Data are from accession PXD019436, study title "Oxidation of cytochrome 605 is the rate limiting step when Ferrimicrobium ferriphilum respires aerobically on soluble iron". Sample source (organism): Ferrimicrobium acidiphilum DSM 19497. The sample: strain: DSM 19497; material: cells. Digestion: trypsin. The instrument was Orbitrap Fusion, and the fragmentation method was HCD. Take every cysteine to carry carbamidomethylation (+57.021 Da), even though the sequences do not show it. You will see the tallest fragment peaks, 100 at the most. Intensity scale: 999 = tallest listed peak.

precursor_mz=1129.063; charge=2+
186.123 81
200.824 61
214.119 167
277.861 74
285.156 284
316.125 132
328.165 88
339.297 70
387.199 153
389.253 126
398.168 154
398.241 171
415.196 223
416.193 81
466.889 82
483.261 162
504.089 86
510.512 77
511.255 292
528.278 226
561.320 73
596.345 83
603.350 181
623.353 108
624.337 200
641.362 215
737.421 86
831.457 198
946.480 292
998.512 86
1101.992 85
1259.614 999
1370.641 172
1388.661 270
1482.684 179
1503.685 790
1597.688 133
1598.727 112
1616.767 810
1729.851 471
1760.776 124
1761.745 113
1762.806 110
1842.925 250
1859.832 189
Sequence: SGGNVLLLDEPTN(+0.98)DLDVDTLR
Est. probability: 95%
Alternatives: none found
Mods: deamidation on N13 | Formula: C95H157N25O38 | Share of listed intensity explained: 74% | Protein match: Energy-dependent translational throttle protein EttA (ettA, A0A0D8FU70) | Location: 474-494 | Neutral mass: 2256.111 Da | Order taken from the database: S1-N4, P11-N13, L15-D16, V17-D18, T19-R21
Interpreted peaks: 1259.614 (y11+), 1616.767 (y14+), 1503.685 (y13+), 1729.851 (y15+), 946.480 (y8+), 511.255 (b6-NH3+), 1388.661 (y12+), 1842.925 (y16+), 528.278 (b6+), 415.196 (b5+), 641.362 (b7+), 624.337 (b7-NH3+), 831.457 (y7+), 603.350 (y5+), 1370.641 (y12-H2O+), 214.119 (NV internal), 398.168 (b5-NH3+), 387.199 (a5+), 316.125 (b4+), 389.253 (y3+), 623.353 (b7-H2O+), 328.165 (GGNV internal), 998.512 (b10+), 737.421 (b8-NH3+), 186.123 (NV-CO internal)